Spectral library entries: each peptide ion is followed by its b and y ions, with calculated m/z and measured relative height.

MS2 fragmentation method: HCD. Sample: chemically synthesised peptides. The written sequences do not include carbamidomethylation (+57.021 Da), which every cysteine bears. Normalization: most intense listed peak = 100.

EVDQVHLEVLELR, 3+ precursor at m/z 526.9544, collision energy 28
175.119 = 5 [y1]
229.118 = 5 [b2]
265.668 = 7 [y4 2+]
288.203 = 26 [y2]
315.203 = 2 [y5 2+]
417.246 = 29 [y3]
504.795 = 47 [y8 2+]
525.267 = 1 [b9 2+]
530.330 = 37 [y4]
554.330 = 36 [y9 2+]
618.359 = 11 [y10 2+]
629.398 = 22 [y5]
675.872 = 100 [y11 2+]
725.407 = 6 [y12 2+]
758.441 = 19 [y6]
821.415 = 3 [b7]
871.525 = 21 [y7]
1008.584 = 8 [y8]
1107.652 = 1 [y9]

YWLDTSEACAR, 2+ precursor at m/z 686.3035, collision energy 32
175.119 = 6 [y1]
246.156 = 2 [y2]
350.150 = 59 [b2]
406.187 = 5 [y3]
463.234 = 2 [b3]
477.224 = 15 [y4]
578.261 = 1 [b4]
606.266 = 8 [y5]
693.298 = 22 [y6]
794.346 = 43 [y7]
909.373 = 68 [y8]
1022.457 = 100 [y9]
1208.536 = 4 [y10]

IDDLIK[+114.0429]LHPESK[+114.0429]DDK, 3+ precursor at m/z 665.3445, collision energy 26
147.113 = 9 [y1]
229.118 = 26 [b2]
262.140 = 9 [y2]
344.145 = 37 [b3]
457.229 = 16 [b4]
466.720 = 8 [y7 2+]
531.801 = 4 [b8 2+]
535.249 = 5 [y8 2+]
570.313 = 4 [b5]
591.791 = 10 [y9 2+]
706.337 = 3 [y5]
712.860 = 61 [y10 2+]
769.402 = 80 [y11 2+]
812.451 = 5 [b6]
825.944 = 30 [y12 2+]
866.947 = 5 [b13 2+]
883.458 = 98 [y13 2+]
932.432 = 34 [y7]
940.971 = 100 [y14 2+]
1062.594 = 4 [b8]
1069.491 = 10 [y8]
1182.575 = 5 [y9]

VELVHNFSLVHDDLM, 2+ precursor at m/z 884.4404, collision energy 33
150.058 = 3 [y1]
229.118 = 100 [b2]
263.142 = 4 [y2]
342.202 = 71 [b3]
441.271 = 10 [b4]
463.740 = 3 [b8 2+]
578.330 = 19 [b5]
630.255 = 62 [y5]
638.346 = 8 [b11 2+]
664.309 = 21 [y11 2+]
692.373 = 19 [b6]
695.859 = 20 [b12 2+]
713.843 = 5 [y12 2+]
729.324 = 15 [y6]
753.373 = 81 [b13 2+]
770.385 = 6 [y13 2+]
809.915 = 13 [b14 2+]
834.906 = 4 [y14 2+]
839.441 = 16 [b7]
842.408 = 5 [y7]
926.473 = 13 [b8]
929.440 = 12 [y8]
1039.557 = 25 [b9]
1076.508 = 10 [y9]
1138.625 = 32 [b10]
1190.551 = 16 [y10]
1327.610 = 28 [y11]
1426.678 = 6 [y12]

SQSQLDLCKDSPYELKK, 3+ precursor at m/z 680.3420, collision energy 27
147.113 = 3 [y1]
216.098 = 36 [b2]
275.208 = 3 [y2]
303.130 = 4 [b3]
388.292 = 3 [y3]
389.229 = 2 [y6 2+]
431.188 = 1 [b4]
432.745 = 1 [y7 2+]
544.273 = 1 [b5]
554.306 = 2 [y9 2+]
634.321 = 4 [y10 2+]
690.863 = 6 [y11 2+]
748.377 = 10 [y12 2+]
777.451 = 6 [y6]
804.919 = 15 [y13 2+]
864.483 = 4 [y7]
868.948 = 12 [y14 2+]
912.464 = 100 [y15 2+]
979.509 = 3 [y8]
1107.604 = 2 [y9]

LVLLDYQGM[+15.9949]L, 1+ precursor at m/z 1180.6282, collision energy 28
213.160 = 56 [b2]
279.137 = 28 [y2]
326.244 = 100 [b3]
336.159 = 50 [y3]
439.328 = 30 [b4]
464.217 = 68 [y4]
554.355 = 75 [b5]
627.281 = 95 [y5]
717.418 = 63 [b6]
742.308 = 36 [y6]
845.477 = 47 [b7]
855.392 = 40 [y7]
902.498 = 48 [b8]
968.476 = 49 [y8]
1049.534 = 30 [b9]
1067.544 = 4 [y9]

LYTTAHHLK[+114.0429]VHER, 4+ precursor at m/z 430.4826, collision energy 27
175.119 = 6 [y1]
221.114 = 4 [y3 2+]
277.155 = 9 [b2]
304.162 = 4 [y2]
344.861 = 6 [y7 3+]
390.548 = 11 [y8 3+]
414.227 = 7 [y9 3+]
441.220 = 13 [y3]
447.909 = 22 [y10 3+]
448.259 = 26 [y6 2+]
479.250 = 3 [b4]
481.592 = 100 [y11 3+]
516.789 = 36 [y7 2+]
535.946 = 34 [y12 3+]
540.289 = 17 [y4]
585.318 = 31 [y8 2+]
620.837 = 39 [y9 2+]
671.360 = 62 [y10 2+]
721.884 = 30 [y11 2+]
782.427 = 13 [y5]
895.511 = 10 [y6]
1032.570 = 12 [y7]

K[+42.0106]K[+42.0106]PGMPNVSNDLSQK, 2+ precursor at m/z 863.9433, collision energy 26
341.218 = 61 [b2]
362.203 = 2 [y3]
475.287 = 1 [y4]
495.293 = 3 [b4]
551.280 = 3 [y10 2+]
626.333 = 11 [b5]
693.838 = 41 [y13 2+]
704.357 = 2 [y6]
778.891 = 6 [y14 2+]
791.389 = 4 [y7]
890.458 = 1 [y8]
1101.553 = 33 [y10]
1232.594 = 3 [y11]
1289.615 = 2 [y12]
1386.668 = 100 [y13]

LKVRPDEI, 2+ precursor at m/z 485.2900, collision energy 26
132.102 = 9 [y1]
242.186 = 15 [b2]
261.145 = 2 [y2]
341.255 = 3 [b3]
355.221 = 3 [b6 2+]
419.743 = 19 [b7 2+]
428.748 = 46 [y7 2+]
473.224 = 7 [y4]
497.356 = 7 [b4]
629.325 = 14 [y5]
709.436 = 9 [b6]
728.394 = 100 [y6]
838.478 = 16 [b7]
856.489 = 14 [y7]

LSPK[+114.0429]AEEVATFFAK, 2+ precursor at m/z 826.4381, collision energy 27
147.113 = 1 [y1]
201.123 = 1 [b2]
218.150 = 1 [y2]
365.218 = 1 [y3]
512.287 = 1 [y4]
540.314 = 1 [b4]
677.854 = 2 [y11 2+]
684.372 = 2 [y6]
726.380 = 100 [y12 2+]
769.896 = 7 [y13 2+]
912.483 = 1 [y8]
1041.525 = 3 [y9]
1112.562 = 6 [y10]
1354.700 = 1 [y11]
1451.753 = 2 [y12]

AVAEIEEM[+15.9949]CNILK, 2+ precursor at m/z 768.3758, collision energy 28
147.113 = 23 [y1]
171.113 = 59 [b2]
242.150 = 41 [b3]
260.197 = 30 [y2]
371.193 = 65 [b4]
373.281 = 7 [y3]
462.220 = 1 [y7 2+]
484.277 = 14 [b5]
487.324 = 9 [y4]
526.741 = 3 [y8 2+]
583.283 = 21 [y9 2+]
613.319 = 6 [b6]
647.354 = 19 [y5]
647.805 = 3 [y10 2+]
683.323 = 13 [y11 2+]
732.857 = 1 [y12 2+]
742.362 = 3 [b7]
794.390 = 24 [y6]
889.397 = 3 [b8]
923.432 = 46 [y7]
1049.428 = 1 [b9]
1052.475 = 100 [y8]
1163.471 = 2 [b10]
1165.559 = 53 [y9]
1276.555 = 8 [b11]
1294.602 = 20 [y10]
1365.639 = 25 [y11]
1389.639 = 1 [b12]